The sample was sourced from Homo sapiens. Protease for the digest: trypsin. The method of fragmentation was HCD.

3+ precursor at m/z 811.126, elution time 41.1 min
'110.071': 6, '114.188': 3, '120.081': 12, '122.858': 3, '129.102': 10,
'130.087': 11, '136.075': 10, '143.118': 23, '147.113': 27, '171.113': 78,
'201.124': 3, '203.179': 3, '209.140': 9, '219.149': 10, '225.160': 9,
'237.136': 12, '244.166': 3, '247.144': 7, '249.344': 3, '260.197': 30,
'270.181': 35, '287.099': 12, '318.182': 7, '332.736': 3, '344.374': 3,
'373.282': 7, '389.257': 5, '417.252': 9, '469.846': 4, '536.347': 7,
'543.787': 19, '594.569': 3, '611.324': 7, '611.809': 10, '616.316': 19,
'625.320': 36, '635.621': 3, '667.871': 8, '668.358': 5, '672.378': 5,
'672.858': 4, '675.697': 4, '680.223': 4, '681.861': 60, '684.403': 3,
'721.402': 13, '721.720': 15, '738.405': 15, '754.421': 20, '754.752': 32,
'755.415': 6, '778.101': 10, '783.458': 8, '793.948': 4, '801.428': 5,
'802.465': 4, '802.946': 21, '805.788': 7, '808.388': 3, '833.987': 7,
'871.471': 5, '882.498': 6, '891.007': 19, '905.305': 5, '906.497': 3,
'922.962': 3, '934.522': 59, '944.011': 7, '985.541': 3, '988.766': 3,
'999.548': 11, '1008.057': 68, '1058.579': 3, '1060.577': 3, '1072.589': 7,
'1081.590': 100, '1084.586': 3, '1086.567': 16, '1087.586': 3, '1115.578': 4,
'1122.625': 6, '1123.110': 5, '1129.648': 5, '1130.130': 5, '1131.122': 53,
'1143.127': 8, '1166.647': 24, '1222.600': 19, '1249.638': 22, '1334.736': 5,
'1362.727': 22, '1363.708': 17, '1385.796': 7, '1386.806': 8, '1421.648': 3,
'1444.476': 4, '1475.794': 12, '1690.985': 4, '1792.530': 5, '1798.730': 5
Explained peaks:
* 147.113 = y1
* 260.197 = y2
* 684.403 = y12^2
* 783.458 = y14^2
* 833.987 = y15^2
* 891.007 = y16^2
* 934.522 = y17^2
* 1008.057 = y18^2
* 1081.590 = y19^2
* 1131.122 = y20^2
* 754.421 = y20^3
* 1166.647 = y21^2
* 778.101 = y21^3
* 171.113 = b2
* 270.181 = b3
* 417.252 = b4
* 1143.127 = b21^2
* 129.102 = y1-H2O
* 130.087 = y1-NH3
* 882.498 = y16-NH3^2
* 999.548 = y18-NH3^2
* 1072.589 = y19-H2O^2
* 143.118 = a2
* 389.257 = a4
* 219.149 = int(VF-CO)
* 247.144 = int(VF)
* 318.182 = int(AVF)
* 120.081 = Imm-F
* 754.752 = y20^3+i
Top hit: VAVFFSNTPTRASPQLREAVLK, probability 90%
Modified residues: none | Calculated mass: 2430.3383 Da | Protein: Collagen alpha-3(VI) chain (COL6A3, P12111) | Observed mass: 2430.356 Da